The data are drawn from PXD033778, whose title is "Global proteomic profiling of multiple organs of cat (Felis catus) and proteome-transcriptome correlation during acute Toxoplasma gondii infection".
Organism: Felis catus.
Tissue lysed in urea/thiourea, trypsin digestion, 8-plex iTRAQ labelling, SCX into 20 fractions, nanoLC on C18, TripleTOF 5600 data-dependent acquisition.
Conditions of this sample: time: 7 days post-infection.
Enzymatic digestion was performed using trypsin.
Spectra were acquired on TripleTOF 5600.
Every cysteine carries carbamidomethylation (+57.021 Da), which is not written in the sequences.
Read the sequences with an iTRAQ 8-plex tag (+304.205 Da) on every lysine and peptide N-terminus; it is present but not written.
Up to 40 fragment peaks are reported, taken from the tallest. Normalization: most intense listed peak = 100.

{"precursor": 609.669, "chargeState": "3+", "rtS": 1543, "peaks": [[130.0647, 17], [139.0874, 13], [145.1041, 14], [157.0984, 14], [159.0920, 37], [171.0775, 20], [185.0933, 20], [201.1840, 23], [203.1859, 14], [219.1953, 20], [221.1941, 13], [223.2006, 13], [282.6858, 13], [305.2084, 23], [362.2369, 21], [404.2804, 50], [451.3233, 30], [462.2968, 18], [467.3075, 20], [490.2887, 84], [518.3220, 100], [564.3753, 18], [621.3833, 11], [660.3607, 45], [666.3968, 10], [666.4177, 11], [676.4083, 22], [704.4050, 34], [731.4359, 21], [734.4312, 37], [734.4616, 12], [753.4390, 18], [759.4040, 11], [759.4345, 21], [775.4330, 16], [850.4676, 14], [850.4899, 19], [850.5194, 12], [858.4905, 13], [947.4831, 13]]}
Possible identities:
* VNWATTPSSQK	highly likely, 90%
Mods: only the fixed ones
Monoisotopic mass: 1826.0148 Da
Share of listed intensity explained: 38%
Cleavages seen: 8 of 10
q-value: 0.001
Residues the ladder does not order: S9-Q10
Fragment assignments: [(451.32, "y1"), (666.42, "y3"), (753.44, "y4"), (850.49, "y5"), (404.28, "b1"), (518.32, "b2"), (704.41, "b3"), (775.43, "b4"), (858.49, "b5-H2O"), (676.41, "a3"), (159.09, "W immonium")]